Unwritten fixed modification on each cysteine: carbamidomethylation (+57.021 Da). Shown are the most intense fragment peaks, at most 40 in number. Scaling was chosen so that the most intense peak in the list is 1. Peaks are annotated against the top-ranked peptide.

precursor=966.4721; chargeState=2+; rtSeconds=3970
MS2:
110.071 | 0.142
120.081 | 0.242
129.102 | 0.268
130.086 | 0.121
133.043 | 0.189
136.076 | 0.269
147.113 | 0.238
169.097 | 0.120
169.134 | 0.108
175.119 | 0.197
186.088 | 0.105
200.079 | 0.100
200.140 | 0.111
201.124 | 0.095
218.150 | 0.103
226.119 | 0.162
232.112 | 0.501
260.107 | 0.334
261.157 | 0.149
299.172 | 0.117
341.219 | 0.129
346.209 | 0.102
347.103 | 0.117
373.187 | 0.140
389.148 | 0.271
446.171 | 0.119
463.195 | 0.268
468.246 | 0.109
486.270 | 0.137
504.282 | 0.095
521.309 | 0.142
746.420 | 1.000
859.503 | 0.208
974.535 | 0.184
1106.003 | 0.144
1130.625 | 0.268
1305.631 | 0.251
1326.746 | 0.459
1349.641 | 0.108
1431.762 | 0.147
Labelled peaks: 120.081 Imm-F; 129.102 y1-18; 130.086 y1-17; 133.043 a1; 147.113 y1; 226.119 internal PQ; 232.112 a2; 260.107 b2; 261.157 y2; 347.103 internal EGC; 373.187 internal PQF; 389.148 b3; 446.171 b4; 468.246 internal PVGVD; 486.270 internal IPQF; 504.282 y4-17; 521.309 y4; 746.420 y6; 859.503 y7; 974.535 y8; 1130.625 y10; 1326.746 y12
Sequence: CVEGCPVGVDIPQFINK, very strong
Modifications: only the fixed ones
Precursor mass error: +0.8 ppm
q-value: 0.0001
Organism: Dehalobacter restrictus
Observed mass: 1930.930 Da
Order not shown by the fragments: C1-V2, P6-V7, G8-V9, P12-Q13, F14-I15

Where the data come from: Sample origin: Dehalobacter restrictus. Protein cleavage by trypsin. Acquisition: HCD on Orbitrap Exploris 480.